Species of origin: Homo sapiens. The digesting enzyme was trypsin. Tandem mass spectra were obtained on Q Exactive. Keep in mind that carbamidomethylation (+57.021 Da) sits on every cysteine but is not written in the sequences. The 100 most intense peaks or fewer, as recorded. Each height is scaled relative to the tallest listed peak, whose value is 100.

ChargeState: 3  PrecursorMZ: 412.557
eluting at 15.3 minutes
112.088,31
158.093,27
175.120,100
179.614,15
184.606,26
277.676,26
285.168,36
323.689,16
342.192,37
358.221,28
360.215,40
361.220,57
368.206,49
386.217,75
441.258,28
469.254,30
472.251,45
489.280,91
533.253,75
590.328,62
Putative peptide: RQTM(ox)LTQSVR
Chance of being right: 0.99
Monoisotopic mass: 1234.6452 Da
Bonds covered: 7 of 9
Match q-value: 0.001
Observed mass: 1234.649 Da
Matched peaks: 112.09: imm(R-NH3); 158.09: y(1)-NH3; 175.12: y(1); 184.61: b(3)-H2O++; 285.17: b(2); 358.22: a(3); 361.22: y(3); 368.21: b(3)-H2O; 386.22: b(3); 469.25: b(4)-CH4SO; 472.25: y(4)-NH3; 489.28: y(4); 533.25: b(4); 590.33: y(5)